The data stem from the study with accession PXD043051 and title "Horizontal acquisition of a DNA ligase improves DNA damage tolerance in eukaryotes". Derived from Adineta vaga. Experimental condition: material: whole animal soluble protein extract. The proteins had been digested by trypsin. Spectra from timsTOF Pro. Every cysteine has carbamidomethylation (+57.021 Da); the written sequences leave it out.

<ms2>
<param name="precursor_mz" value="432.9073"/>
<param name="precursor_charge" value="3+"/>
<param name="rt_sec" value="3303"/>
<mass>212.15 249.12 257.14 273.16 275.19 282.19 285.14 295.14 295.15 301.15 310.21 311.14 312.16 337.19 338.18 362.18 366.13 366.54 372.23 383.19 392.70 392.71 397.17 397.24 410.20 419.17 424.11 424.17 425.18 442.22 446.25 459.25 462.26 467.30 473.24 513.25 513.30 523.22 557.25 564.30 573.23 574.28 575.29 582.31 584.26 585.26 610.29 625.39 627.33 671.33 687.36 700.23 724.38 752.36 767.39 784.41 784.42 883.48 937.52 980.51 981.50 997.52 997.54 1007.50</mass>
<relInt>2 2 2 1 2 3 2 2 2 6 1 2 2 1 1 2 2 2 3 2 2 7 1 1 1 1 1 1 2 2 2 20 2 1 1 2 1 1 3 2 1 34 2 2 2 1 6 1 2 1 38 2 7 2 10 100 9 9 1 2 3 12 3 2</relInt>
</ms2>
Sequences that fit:
1. LSVNVPLDFHR | 99%
Molecular formula: C59H93N17O16; Precursor error: +1.1 ppm; Intensity explained: 71%; Cleavages seen: 6 of 10; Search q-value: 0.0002; Precursor neutral mass: 1295.700 Da; Residues whose order the peaks leave open: L1-V3, F9-R11
Labelled peaks: 459.25 [y3], 574.28 [y4], 687.36 [y5], 784.41 [y6], 392.71 [y6++], 883.48 [y7], 997.52 [y8], 513.30 [b5], 295.15 [y2-NH3], 442.22 [y3-NH3], 557.25 [y4-NH3], 767.39 [y6-NH3], 285.14 [internal FH], 310.21 [internal VPL], 473.24 [internal PLDF], 513.25 [internal LDFH], 610.29 [internal PLDFH]